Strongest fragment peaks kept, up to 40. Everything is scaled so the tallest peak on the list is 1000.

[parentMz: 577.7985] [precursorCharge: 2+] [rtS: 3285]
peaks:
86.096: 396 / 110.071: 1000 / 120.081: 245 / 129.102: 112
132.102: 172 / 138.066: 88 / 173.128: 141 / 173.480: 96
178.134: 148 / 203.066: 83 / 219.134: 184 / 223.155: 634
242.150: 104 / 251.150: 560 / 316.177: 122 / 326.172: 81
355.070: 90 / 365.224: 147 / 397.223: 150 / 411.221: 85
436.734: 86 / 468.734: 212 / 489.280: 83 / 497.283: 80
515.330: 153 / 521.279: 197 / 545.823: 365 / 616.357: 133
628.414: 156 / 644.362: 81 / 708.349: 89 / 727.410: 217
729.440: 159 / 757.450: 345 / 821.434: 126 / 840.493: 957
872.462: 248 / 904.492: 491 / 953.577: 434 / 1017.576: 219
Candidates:
1) RM(+15.99)KEFLDSL (very high)
PTMs: oxidation on M2
Chemical formula: C50H83N13O16S
Precursor error: +2.0 ppm
Cleavages seen: 4 of 8
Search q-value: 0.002
Protein match: Transcriptional regulator QRICH1 (QRICH1, Q2TAL8)
Organism: Homo sapiens
Measured neutral mass: 1153.582 Da
What each peak is: 132.102 y1 | 219.134 y2 | 708.349 b5 | 821.434 b6 | 411.221 b6^2+ | 468.734 b7^2+ | 497.283 b4-64 | 872.462 b7-64 | 86.096 imm. L/I | 120.081 imm. F

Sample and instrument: Sampled organism(s): Homo sapiens. Conditions of this sample: run type: fraction series; strain: SK-N-MC expressing HLA-A*02:01; material: cells; health: Ewing sarcoma; treatment: interferon gamma; dose: 100 IU/mL; time: 24 h; extract: HLA class I peptides (bb7.2 immunoprecipitation); fraction: 6. Note that the peptides were measured with no protease digestion. Fragmentation by HCD; spectra measured on Orbitrap Fusion.